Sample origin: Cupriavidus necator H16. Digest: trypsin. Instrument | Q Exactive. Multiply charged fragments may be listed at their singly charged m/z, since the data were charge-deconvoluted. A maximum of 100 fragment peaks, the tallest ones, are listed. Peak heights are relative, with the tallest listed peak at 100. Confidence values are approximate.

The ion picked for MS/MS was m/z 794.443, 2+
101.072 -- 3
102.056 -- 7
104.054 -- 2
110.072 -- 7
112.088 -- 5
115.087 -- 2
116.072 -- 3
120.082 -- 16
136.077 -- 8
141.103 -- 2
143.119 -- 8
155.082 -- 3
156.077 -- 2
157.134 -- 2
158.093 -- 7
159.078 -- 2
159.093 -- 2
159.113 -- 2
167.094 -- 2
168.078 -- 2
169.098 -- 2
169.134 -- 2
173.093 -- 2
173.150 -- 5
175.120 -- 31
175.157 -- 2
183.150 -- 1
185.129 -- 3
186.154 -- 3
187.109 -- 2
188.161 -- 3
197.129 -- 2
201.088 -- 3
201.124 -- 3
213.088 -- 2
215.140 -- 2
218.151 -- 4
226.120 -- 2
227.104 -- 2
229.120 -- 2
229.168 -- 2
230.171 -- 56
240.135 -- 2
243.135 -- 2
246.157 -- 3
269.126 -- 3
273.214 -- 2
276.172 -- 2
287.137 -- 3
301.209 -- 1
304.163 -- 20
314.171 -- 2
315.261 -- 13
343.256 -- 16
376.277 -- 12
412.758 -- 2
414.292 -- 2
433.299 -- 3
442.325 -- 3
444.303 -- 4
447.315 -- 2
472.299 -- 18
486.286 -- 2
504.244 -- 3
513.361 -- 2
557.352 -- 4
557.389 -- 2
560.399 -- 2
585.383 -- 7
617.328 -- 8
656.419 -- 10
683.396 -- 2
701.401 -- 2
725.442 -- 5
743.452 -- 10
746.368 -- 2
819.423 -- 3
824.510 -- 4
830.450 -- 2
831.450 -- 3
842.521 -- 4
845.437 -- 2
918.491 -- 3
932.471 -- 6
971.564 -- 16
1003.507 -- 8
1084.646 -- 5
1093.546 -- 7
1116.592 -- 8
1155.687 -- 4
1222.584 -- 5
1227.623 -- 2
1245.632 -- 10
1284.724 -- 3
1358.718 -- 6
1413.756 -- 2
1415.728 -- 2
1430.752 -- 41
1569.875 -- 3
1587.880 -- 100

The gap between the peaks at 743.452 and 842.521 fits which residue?
Subtraction gives 99.069, which matches the residue mass of valine (V) (99.068).

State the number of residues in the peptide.
Number of residues: 12.

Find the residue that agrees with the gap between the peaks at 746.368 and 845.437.
A residue mass of 99.068, that of valine (V), matches the observed gap of 99.069.

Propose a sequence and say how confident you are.
* [TMT6plex]-LELASVELAEER - secure

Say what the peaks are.
102.06: Imm-E
112.09: Imm-R-NH3
158.09: y1-NH3
175.12: y1
230.17: whole tag
287.14: y2-NH3
304.16: y2
314.17: int(ELA)
315.26: a1
343.26: b1
444.30: a2
472.30: b2
504.24: y4
557.39: a3
585.38: b3
617.33: y5
656.42: b4
725.44: b5-H2O
743.45: b5
746.37: y6
824.51: b6-H2O
842.52: b6
845.44: y7
932.47: y8
971.56: b7
1003.51: y9
1084.65: b8
1116.59: y10
1155.69: b9
1227.62: y11-H2O
1245.63: y11
1284.72: b10
1587.88: p

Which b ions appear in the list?
b1, b2, b3, b4, b5, b6, b7, b8, b9 and b10.

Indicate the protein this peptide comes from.
Hypothetical membrane spanning protein (H16_A2821, Q0K7X2), residues 29 to 40.

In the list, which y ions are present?
y1, y2, y4, y5, y6, y7, y8, y9, y10 and y11.